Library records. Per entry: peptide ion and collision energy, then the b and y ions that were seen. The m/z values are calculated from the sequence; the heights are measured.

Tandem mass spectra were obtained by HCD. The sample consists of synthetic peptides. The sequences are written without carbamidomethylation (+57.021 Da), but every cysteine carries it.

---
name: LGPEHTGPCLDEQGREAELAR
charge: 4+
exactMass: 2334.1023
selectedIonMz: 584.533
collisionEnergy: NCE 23
mz: [171.113, 175.119, 246.156, 267.637, 318.161, 346.672, 359.240, 386.867, 395.198, 397.208, 425.209, 451.246, 462.904, 475.213, 488.283, 515.275, 531.755, 534.267, 548.598, 559.320, 567.606, 579.797, 589.269, 592.937, 601.288, 616.616, 635.315, 637.310, 646.974, 653.790, 659.630, 689.989, 692.336, 693.852, 717.820, 722.340, 741.347, 773.868, 822.394, 850.905, 901.429, 949.420, 969.958, 1034.479, 1062.504]
RelativeIntensity: [16, 1, 1, 1, 1, 1, 1, 1, 1, 1, 1, 3, 2, 9, 1, 7, 4, 3, 15, 1, 4, 14, 5, 1, 5, 1, 1, 30, 9, 1, 1, 3, 4, 21, 1, 65, 100, 6, 4, 5, 2, 1, 1, 1, 1]
annotation: ["b2", "y1", "y2", "b5 2+", "b6 2+", "b7 2+", "y3", "y10 3+", "b8 2+", "b4", "y11 3+", "y8 2+", "y12 3+", "b9 2+", "y4", "y9 2+", "b10 2+", "b5", "y14 3+", "y5", "y15 3+", "y10 2+", "b11 2+", "b16 3+", "y16 3+", "b17 3+", "b6", "y11 2+", "y17 3+", "b12 2+", "b18 3+", "y18 3+", "b7", "y12 2+", "b13 2+", "y19 3+", "y20 3+", "y13 2+", "y14 2+", "y15 2+", "y16 2+", "b9", "y17 2+", "y18 2+", "b10"]

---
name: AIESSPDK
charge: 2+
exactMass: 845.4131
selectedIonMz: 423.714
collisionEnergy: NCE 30
mz: [147.113, 185.128, 262.140, 359.193, 388.195, 446.225, 533.257, 662.299, 775.383]
RelativeIntensity: [18, 31, 7, 64, 3, 19, 32, 100, 5]
annotation: ["y1", "b2", "y2", "y3", "y7 2+", "y4", "y5", "y6", "y7"]

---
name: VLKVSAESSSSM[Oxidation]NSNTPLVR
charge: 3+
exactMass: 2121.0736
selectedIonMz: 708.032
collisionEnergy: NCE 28
mz: [175.119, 213.160, 242.666, 274.187, 341.255, 387.271, 440.323, 484.324, 524.266, 527.355, 567.782, 585.372, 598.392, 668.824, 712.340, 727.435, 786.447, 814.467, 819.886, 900.490, 901.499, 988.531, 1047.525, 1075.563, 1134.557, 1222.598]
RelativeIntensity: [31, 10, 11, 10, 4, 3, 21, 100, 9, 11, 10, 33, 4, 4, 10, 22, 40, 11, 8, 52, 30, 13, 13, 5, 5, 4]
annotation: ["y1", "b2", "y4 2+", "y2", "b3", "y3", "b4", "y4", "y9 2+", "b5", "y10 2+", "y5", "b6", "b13 2+", "b14 2+", "b7", "y7", "b8", "b16 2+", "y8", "b9", "b10", "y9", "b11", "y10", "b12"]

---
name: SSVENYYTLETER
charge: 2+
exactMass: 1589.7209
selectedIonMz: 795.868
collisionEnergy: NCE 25
mz: [175.071, 175.119, 274.140, 304.162, 403.182, 405.209, 517.225, 534.252, 537.759, 594.780, 647.336, 659.302, 680.289, 708.836, 748.384, 752.352, 843.352, 911.447, 944.400, 1057.484, 1074.510, 1186.526, 1188.553, 1317.596, 1416.664]
RelativeIntensity: [6, 4, 9, 4, 11, 17, 6, 23, 1, 1, 21, 3, 14, 7, 54, 1, 3, 100, 1, 1, 40, 1, 49, 34, 3]
annotation: ["b2", "y1", "b3", "y2", "b4", "y3", "b5", "y4", "y8 2+", "y9 2+", "y5", "y10 2+", "b6", "y11 2+", "y6", "y12 2+", "b7", "y7", "b8", "b9", "y8", "b10", "y9", "y10", "y11"]

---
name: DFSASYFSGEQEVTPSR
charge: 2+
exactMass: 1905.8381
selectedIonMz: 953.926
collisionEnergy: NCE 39
mz: [175.119, 262.151, 263.103, 350.135, 359.204, 421.172, 460.251, 508.204, 559.320, 688.362, 816.421, 945.464, 1002.485, 1089.517, 1236.585, 1399.649, 1486.681, 1557.718]
RelativeIntensity: [51, 3, 56, 30, 100, 9, 66, 3, 31, 15, 38, 5, 52, 88, 72, 28, 25, 9]
annotation: ["y1", "y2", "b2", "b3", "y3", "b4", "y4", "b5", "y5", "y6", "y7", "y8", "y9", "y10", "y11", "y12", "y13", "y14"]

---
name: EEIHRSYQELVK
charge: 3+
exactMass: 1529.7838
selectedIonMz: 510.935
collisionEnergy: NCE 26
mz: [147.113, 246.181, 259.092, 372.177, 376.688, 511.785, 522.249, 580.315, 586.770, 636.857, 643.312, 692.846]
RelativeIntensity: [52, 11, 21, 9, 6, 100, 7, 55, 23, 65, 28, 11]
annotation: ["y1", "y2", "b2", "b3", "b6 2+", "y8 2+", "b8 2+", "y9 2+", "b9 2+", "y10 2+", "b10 2+", "b11 2+"]

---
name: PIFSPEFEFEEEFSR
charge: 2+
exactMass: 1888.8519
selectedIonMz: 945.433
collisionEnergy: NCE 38
mz: [175.119, 211.144, 262.151, 358.213, 409.219, 445.245, 538.262, 667.305, 796.347, 943.416, 1072.458, 1219.527, 1348.569, 1445.622, 1532.654, 1679.722]
RelativeIntensity: [18, 100, 7, 23, 22, 16, 16, 25, 13, 35, 19, 33, 13, 53, 20, 14]
annotation: ["y1", "b2", "y2", "b3", "y3", "b4", "y4", "y5", "y6", "y7", "y8", "y9", "y10", "y11", "y12", "y13"]

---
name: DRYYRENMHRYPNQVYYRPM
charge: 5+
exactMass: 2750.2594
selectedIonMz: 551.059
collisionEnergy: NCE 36
mz: [150.058, 247.111, 272.135, 283.641, 295.140, 365.173, 377.685, 403.212, 414.707, 422.521, 442.206, 474.555, 496.247, 499.228, 528.909, 561.260, 564.748, 566.276, 585.613, 599.274, 641.960, 674.983, 711.328, 729.338, 729.339, 828.407, 841.386, 898.408, 962.437]
RelativeIntensity: [3, 21, 2, 1, 1, 3, 2, 12, 2, 1, 2, 20, 1, 7, 12, 12, 4, 52, 1, 100, 58, 5, 1, 70, 70, 6, 1, 1, 1]
annotation: ["y1", "y2", "b2", "y4 2+", "b6 3+", "y5 2+", "b5 2+", "y3", "y6 2+", "b9 3+", "b6 2+", "b10 3+", "y11 3+", "b7 2+", "b11 3+", "b12 3+", "b8 2+", "y4", "y13 3+", "b13 3+", "b14 3+", "b15 3+", "b10 2+", "b16 3+", "y5", "y6", "b12 2+", "b13 2+", "b14 2+"]

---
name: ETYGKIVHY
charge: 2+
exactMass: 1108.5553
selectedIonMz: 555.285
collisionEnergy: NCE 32
mz: [182.081, 231.098, 319.140, 330.197, 358.708, 394.161, 418.208, 440.240, 451.182, 464.748, 490.764, 531.293, 579.277, 659.388, 692.361, 716.409, 791.430, 879.472, 928.489, 980.520]
RelativeIntensity: [28, 23, 100, 4, 12, 1, 26, 44, 1, 23, 22, 23, 3, 12, 10, 62, 11, 36, 5, 4]
annotation: ["y1", "b2", "y2", "y5 2+", "y6 2+", "b3", "y3", "y7 2+", "b4", "b8 2+", "y8 2+", "y4", "b5", "y5", "b6", "y6", "b7", "y7", "b8", "y8"]

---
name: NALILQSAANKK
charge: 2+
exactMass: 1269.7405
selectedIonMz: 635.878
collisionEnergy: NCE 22
mz: [147.113, 186.087, 275.208, 299.171, 389.251, 412.255, 460.288, 486.795, 525.340, 531.325, 543.338, 578.856, 618.357, 746.416, 859.500, 972.584, 996.547, 1085.668]
RelativeIntensity: [4, 30, 4, 90, 3, 51, 9, 13, 13, 9, 50, 10, 34, 37, 100, 77, 4, 18]
annotation: ["y1", "b2", "y2", "b3", "y3", "b4", "y4", "y9 2+", "b5", "y5", "y10 2+", "y11 2+", "y6", "y7", "y8", "y9", "b10", "y10"]

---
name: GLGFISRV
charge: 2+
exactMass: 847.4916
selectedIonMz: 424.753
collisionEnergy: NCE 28
mz: [118.086, 171.113, 228.134, 237.655, 274.187, 311.190, 339.700, 361.219, 366.214, 375.203, 396.242, 474.303, 488.287, 621.372, 678.393, 731.420]
RelativeIntensity: [1, 18, 10, 1, 1, 1, 1, 17, 5, 1, 1, 41, 1, 13, 100, 1]
annotation: ["y1", "b2", "b3", "y4 2+", "y2", "y5 2+", "y6 2+", "y3", "b7 2+", "b4", "y7 2+", "y4", "b5", "y5", "y6", "b7"]

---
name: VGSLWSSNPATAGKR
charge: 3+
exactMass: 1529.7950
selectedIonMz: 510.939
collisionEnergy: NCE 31
mz: [157.097, 175.119, 216.140, 244.129, 266.664, 303.214, 350.709, 357.213, 360.235, 407.730, 431.272, 451.246, 494.762, 532.320, 543.293, 587.802, 603.357, 630.325, 644.344, 678.849, 687.860, 700.410, 716.371, 717.357, 814.453, 831.400, 901.485, 988.517, 999.489, 1174.596]
RelativeIntensity: [24, 12, 3, 33, 2, 1, 35, 6, 11, 13, 16, 20, 69, 52, 4, 100, 13, 2, 18, 2, 15, 77, 39, 6, 12, 8, 23, 30, 1, 5]
annotation: ["b2", "y1", "y4 2+", "b3", "y5 2+", "y2", "y7 2+", "b4", "y3", "y8 2+", "y4", "y9 2+", "y10 2+", "y5", "b5", "y11 2+", "y6", "b6", "y12 2+", "b14 2+", "y13 2+", "y7", "y14 2+", "b7", "y8", "b8", "y9", "y10", "b10", "y11"]

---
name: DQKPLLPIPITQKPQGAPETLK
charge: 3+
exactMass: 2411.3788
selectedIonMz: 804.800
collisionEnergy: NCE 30
mz: [147.113, 244.093, 260.197, 361.245, 372.188, 396.734, 470.759, 534.806, 582.325, 587.340, 695.409, 754.428, 859.496, 905.545, 916.038, 940.510, 1021.106, 1068.605, 1085.154, 1297.711, 1507.848]
RelativeIntensity: [34, 49, 14, 12, 11, 5, 10, 6, 10, 29, 26, 99, 100, 23, 34, 61, 95, 9, 7, 10, 13]
annotation: ["y1", "b2", "y2", "y3", "b3", "b7 2+", "y9 2+", "y10 2+", "b5", "y5", "b6", "y14 2+", "y16 2+", "b8", "y17 2+", "y9", "y19 2+", "y10", "y20 2+", "y12", "y14"]